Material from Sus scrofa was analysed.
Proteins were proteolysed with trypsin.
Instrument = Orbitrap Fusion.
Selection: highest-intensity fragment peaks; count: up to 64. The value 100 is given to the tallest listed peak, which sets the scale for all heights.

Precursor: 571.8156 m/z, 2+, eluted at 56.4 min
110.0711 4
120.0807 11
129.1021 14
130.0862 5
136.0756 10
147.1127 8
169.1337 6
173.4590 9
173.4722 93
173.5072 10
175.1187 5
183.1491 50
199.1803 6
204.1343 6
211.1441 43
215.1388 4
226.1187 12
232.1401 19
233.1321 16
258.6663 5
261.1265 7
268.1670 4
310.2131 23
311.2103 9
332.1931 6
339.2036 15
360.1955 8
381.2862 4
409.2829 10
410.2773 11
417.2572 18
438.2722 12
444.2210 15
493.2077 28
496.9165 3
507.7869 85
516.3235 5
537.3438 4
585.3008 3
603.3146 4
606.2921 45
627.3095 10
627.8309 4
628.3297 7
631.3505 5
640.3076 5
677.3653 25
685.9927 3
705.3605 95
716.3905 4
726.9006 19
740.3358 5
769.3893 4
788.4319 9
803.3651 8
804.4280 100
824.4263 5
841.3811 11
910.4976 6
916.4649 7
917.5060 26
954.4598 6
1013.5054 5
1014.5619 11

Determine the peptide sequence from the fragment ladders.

Since the precursor at m/z 571.8156 has charge 2+, its neutral mass is 1141.617 Da.

y ions, from the C-terminus, starting at water plus a proton (19.018):
y1 147.1127: +128.0949 = K
y2 204.1343: +57.0216 = G
y3 332.1931: +128.0588 = Q
y4 493.2077: +161.0146 = C(+58.01)
y5 606.2921: +113.0844 = L/I
y6 705.3605: +99.0684 = V
y7 804.4280: +99.0675 = V
y8 917.5060: +113.0780 = L/I
y9 1014.5619: +97.0559 = P
The whole peptide (MH+) lies 128.06 above the last y ion, matching possibly Q, or A + G (order not shown)

b ladder, starting at 1.007 for a proton, read from the N-terminus:
b? 226.1187: +225.1114 = possibly P + Q (order not shown)
b? 339.2036: +113.0849 = L/I
b? 438.2722: +99.0686 = V
b? 537.3438: +99.0716 = V

What the steps support is {128.06}PLVVLC(cm)QGK; they leave the rest open. Each L may be isoleucine.

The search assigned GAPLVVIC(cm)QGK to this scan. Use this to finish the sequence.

The gap of 128.06 is GA, calculated 128.059.
Its calculated mass is 1141.617 Da, and the precursor gives 1141.617.

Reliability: 0.99
Fragment matches:
mz,ion
129.1021,y1-H2O
130.0862,y1-NH3
147.1127,y1
183.1491,internal PL-CO
204.1343,y2
211.1441,internal PL
226.1187,b3
310.2131,internal PLV
311.2103,a4
332.1931,y3
339.2036,b4
409.2829,internal PLVV
410.2773,a5
438.2722,b5
493.2077,y4
507.7869,y9++
537.3438,b6
606.2921,y5
705.3605,y6
804.4280,y7
917.5060,y8
1014.5619,y9